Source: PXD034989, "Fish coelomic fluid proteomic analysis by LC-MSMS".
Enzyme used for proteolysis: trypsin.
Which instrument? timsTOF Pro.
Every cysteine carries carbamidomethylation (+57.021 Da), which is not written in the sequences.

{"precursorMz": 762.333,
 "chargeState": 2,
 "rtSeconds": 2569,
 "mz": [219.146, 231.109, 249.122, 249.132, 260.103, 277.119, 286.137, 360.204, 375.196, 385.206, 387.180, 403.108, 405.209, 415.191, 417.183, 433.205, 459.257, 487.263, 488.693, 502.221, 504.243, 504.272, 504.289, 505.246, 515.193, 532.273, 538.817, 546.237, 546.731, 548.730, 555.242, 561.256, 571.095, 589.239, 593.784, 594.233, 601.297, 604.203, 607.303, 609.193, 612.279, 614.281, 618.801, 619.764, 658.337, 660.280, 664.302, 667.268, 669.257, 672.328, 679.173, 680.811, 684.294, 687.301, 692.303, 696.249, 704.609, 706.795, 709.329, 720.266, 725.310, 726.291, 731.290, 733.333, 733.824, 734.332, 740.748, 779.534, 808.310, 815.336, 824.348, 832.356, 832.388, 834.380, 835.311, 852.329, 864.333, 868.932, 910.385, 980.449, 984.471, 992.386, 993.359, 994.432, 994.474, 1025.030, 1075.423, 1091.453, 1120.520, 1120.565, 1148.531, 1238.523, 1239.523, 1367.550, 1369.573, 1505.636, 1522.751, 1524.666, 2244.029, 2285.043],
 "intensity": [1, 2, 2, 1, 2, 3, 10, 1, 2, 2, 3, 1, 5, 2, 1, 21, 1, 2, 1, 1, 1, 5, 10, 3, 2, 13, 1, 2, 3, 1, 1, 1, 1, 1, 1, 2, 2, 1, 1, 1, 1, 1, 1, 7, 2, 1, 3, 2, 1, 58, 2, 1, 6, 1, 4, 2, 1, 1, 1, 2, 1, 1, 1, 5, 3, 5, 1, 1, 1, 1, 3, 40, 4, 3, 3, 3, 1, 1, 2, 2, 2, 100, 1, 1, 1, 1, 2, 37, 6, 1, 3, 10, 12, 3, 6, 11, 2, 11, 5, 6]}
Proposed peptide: GVEFVCCPAEAER
Estimated probability: 0.99
Modified residues: only the fixed ones | Elemental formula: C63H98N18O22S2 | Calculated monoisotopic mass: 1522.6544 Da | Backbone bonds with an ion: 8 of 12 | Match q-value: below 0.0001 | Protein: Amyloid-beta A4 protein (appa, A0A8C9YXR9) | Residues: 182-194 | Observed mass: 1522.651 Da | Order not fixed by the main ion series: V2-E3, P8-A9, A11-R13
Identified fragments: y3 +AER (375.196), y4 +E (504.243), y6 +PA (672.328), y7 +C (832.356), y8 +C (992.386), y9 +V (1091.453), y10 +F (1238.523), y10^2 (619.764), y12^2 +VE (733.824), b3 +GVE (286.137), b4 +F (433.205), b5 +V (532.273), b6 +C (692.303), b7 +C (852.329), y7-NH3 (815.336), y12-NH3^2 (725.310), b4-H2O (415.191), a4 (405.209), EF-CO internal (249.122), VC internal (260.103), EF internal (277.119), y12^2 M+1 (734.332), y10 M+1 (1239.523)